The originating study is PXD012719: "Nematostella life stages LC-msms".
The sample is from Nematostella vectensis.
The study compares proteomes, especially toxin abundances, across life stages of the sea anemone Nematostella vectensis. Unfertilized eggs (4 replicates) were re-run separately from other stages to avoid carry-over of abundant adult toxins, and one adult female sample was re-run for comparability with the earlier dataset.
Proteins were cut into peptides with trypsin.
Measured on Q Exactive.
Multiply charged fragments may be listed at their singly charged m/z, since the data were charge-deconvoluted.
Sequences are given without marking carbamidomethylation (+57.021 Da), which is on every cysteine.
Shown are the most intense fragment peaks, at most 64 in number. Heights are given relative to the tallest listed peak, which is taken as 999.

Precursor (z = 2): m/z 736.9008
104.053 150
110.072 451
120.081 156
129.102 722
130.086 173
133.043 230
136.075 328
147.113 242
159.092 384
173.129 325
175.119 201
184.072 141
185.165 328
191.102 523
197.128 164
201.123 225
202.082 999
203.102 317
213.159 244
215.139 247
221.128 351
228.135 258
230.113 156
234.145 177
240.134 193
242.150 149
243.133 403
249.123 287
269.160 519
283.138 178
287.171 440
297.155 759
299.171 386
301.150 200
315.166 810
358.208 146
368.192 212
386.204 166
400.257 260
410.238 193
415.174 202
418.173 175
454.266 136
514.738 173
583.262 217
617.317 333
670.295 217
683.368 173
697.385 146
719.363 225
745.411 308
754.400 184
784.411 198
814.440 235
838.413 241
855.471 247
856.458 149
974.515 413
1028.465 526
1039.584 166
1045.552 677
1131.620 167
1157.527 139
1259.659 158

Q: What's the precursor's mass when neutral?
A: The value is 1471.787 Da, the product of (m/z − 1.00728) and 2.

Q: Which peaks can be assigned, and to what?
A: b3-18 at 184.072, y2 at 191.102, b3 at 202.082, internal ATQ-18 at 283.138, a4 at 287.171, b4-18 at 297.155, internal ATQ at 301.150, b4 at 315.166, internal TQK at 358.208, b5-18 at 410.238, internal KPDI at 454.266, y6 at 617.317, b14-18^2+ at 683.368, y7 at 745.411, y9 at 974.515, y10 at 1045.552

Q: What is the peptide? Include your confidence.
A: GGSIIATQKPDITTA - 99%

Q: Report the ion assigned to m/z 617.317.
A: The peak at m/z 617.317 is assigned to y6, which represents the last 6 residues (PDITTA), charge 1+.

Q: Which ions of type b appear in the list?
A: b3 and b4.

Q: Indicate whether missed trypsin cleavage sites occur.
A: Missed sites: 0.

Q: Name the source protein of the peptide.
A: P-type domain-containing protein (NEMVEDRAFT_v1g165897, A7S392), residues 744 to 758.